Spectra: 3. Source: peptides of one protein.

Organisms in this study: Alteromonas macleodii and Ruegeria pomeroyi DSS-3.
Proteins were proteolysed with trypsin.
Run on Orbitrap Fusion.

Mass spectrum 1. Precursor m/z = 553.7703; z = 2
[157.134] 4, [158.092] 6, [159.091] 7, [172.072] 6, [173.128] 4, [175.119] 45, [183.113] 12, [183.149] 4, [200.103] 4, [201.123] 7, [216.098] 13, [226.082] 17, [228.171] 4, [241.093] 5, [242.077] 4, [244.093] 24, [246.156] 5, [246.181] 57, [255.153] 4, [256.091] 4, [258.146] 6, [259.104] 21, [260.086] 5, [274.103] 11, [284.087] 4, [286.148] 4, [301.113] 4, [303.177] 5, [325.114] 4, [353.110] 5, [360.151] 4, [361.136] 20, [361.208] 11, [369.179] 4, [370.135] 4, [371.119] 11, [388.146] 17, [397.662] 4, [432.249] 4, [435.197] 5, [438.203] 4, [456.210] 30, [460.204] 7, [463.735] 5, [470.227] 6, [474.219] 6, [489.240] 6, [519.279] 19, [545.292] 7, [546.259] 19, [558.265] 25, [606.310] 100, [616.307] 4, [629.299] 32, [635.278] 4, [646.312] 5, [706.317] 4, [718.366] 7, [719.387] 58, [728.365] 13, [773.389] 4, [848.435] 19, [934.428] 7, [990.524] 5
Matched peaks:
y2 +VK 246.18
y3 +D 361.21
y4 +A 432.25
y5 +S 519.28
y6 +S 606.31
y7 +L 719.39
y8 +E 848.44
b3 +SGN 259.10
b4 +E 388.15
y2-H2O 228.17
b3-H2O 241.09
b3-NH3 242.08
b4-H2O 370.14
b4-NH3 371.12
a4 360.15
internal GN 172.07
internal LS-CO 173.13
internal LS-H2O 183.11
internal LS 201.12
internal NE-CO 216.10
internal NE-H2O 226.08
internal NE 244.09
internal SAD-H2O 256.09
internal SAD 274.10
internal GNE 301.11
internal SSAD 361.14
Candidates, best first:
#1 SGNELSSADVK: 0.99

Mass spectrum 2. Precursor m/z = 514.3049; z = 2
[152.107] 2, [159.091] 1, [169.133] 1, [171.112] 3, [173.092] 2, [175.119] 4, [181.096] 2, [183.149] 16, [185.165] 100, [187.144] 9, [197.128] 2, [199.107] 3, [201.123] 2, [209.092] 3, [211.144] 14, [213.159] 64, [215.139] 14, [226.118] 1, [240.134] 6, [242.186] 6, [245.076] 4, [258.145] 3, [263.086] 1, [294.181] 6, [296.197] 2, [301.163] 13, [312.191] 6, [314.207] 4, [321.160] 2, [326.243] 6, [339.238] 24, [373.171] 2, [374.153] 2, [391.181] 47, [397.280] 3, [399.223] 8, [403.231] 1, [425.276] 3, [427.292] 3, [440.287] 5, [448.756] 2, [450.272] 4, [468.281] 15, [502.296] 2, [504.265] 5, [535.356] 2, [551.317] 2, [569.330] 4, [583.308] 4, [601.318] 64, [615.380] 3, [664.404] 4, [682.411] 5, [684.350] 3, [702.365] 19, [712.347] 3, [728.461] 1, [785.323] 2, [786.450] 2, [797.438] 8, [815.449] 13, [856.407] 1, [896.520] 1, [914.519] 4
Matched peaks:
y2 +ED 263.09
y3 +K 391.18
y4 +I 504.27
y5 +P 601.32
y5 2+ 301.16
y6 +T 702.37
y7 +L 815.45
y8 +V 914.52
b2 +IV 213.16
b3 +L 326.24
b4 +T 427.29
y2-H2O 245.08
y3-H2O 373.17
y3-NH3 374.15
y5-H2O 583.31
y6-H2O 684.35
y7-H2O 797.44
y7-H2O 2+ 399.22
y8-H2O 2+ 448.76
a2 185.17
internal TP-CO 171.11
internal TP-H2O 181.10
internal PI-CO 183.15
internal LT-CO 187.14
internal LT-H2O 197.13
internal TP 199.11
internal PI 211.14
internal LT 215.14
internal KE-H2O 240.13
internal IK 242.19
internal KE 258.15
internal LTP-H2O 294.18
internal VLT-H2O 296.20
internal LTP 312.19
internal VLT 314.21
internal PIK 339.24
internal LTPI 425.28
internal TPIK 440.29
internal PIKE 468.28
Candidates, best first:
#1 IVLTPIKED: 0.99

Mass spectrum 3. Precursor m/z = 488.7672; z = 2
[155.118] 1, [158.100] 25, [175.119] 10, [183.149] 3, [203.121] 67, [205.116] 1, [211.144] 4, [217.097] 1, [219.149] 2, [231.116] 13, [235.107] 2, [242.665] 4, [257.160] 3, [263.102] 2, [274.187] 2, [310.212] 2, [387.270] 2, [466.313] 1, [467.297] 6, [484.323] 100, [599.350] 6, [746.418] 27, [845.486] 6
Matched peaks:
y1 +R 175.12
y2 +V 274.19
y3 +L 387.27
y4 +P 484.32
y4 2+ 242.67
y5 +D 599.35
y6 +F 746.42
y7 +V 845.49
b2 +MV 231.12
y2-NH3 257.16
y4-H2O 466.31
y4-NH3 467.30
a2 203.12
internal PL-CO 183.15
internal PL 211.14
internal FD-CO 235.11
internal FD 263.10
internal PLV 310.21
Candidates, best first:
#1 MVFDPLVR: 0.99

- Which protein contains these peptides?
  Oligopeptide/dipeptide ABC transporter, periplasmic substrate-binding protein (SPO3774, Q5LLZ1, Ruegeria pomeroyi).

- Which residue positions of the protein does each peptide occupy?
  MVFDPLVR (55-62), SGNELSSADVK (97-107), IVLTPIKED (225-233).

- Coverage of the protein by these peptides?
  28 of 519 residues, which is 5%.